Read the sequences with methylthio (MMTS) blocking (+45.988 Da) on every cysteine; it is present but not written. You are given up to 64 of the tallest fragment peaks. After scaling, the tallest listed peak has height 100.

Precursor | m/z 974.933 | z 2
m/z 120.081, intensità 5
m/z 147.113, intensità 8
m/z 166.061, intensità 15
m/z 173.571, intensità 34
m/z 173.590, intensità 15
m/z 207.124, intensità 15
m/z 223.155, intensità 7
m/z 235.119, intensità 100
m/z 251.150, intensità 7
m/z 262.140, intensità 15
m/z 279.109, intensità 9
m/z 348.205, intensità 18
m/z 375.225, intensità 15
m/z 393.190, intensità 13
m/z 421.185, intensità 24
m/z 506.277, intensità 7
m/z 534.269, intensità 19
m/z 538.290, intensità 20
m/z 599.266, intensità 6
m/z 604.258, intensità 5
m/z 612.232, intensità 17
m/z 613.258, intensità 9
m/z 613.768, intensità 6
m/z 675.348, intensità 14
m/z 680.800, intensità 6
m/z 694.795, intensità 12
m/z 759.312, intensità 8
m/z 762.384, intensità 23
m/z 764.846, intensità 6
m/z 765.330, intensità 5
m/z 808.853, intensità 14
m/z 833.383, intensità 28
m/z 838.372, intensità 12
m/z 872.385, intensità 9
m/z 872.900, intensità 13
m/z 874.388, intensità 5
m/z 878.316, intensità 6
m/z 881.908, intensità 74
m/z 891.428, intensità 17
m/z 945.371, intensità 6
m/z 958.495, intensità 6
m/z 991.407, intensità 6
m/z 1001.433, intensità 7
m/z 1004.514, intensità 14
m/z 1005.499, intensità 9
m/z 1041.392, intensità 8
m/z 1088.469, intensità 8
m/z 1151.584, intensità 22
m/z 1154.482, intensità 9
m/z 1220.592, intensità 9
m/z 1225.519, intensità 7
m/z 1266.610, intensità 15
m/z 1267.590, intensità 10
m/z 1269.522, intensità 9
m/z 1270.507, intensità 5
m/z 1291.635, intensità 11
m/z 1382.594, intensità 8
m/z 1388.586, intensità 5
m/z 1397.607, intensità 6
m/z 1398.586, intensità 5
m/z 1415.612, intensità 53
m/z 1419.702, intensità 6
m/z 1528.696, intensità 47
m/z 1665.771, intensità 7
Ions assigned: 235.119 (PH internal), 881.908 (y14++), 1415.612 (y11), 1528.696 (y12), 833.383 (y13++), 421.185 (b4), 762.384 (y6), 1151.584 (y9), 538.290 (y4), 534.269 (b5), 348.205 (PHL internal), 891.428 (y7), 612.232 (PHLCD internal), 1266.610 (y10), 207.124 (PH-CO internal), 262.140 (y2), 375.225 (y3), 1004.514 (y8), 675.348 (y5), 393.190 (a4), 872.900 (y14-H2O++), 147.113 (y1), 506.277 (a5), 251.150 (HL internal), 223.155 (HL-CO internal), 1665.771 (y13), 1397.607 (y11-H2O), 945.371 (b8), 764.846 (y12++), 120.081 (F immonium), 874.388 (y7-NH3), 1398.586 (y11-NH3)
Interpretation: ADPHLCDFLESHYLDK
Assignment confidence: 99%
PTMs: only the fixed ones | Cleavages seen: 14 of 15 | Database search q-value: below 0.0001 | Order taken from the database: A1-D2

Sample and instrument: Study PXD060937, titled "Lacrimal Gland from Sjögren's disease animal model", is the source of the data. This sample is of Mus musculus origin. Sample conditions: material: lacrimal gland; strain: NOR/LtJ (NOD-derived); health: Sjögren's disease model (dry eye); time: 38 weeks of age; extract: urea lysate, S-Trap tryptic digest. Proteolysis was carried out with trypsin. MS2 spectra: HCD, acquired on Orbitrap Fusion ETD.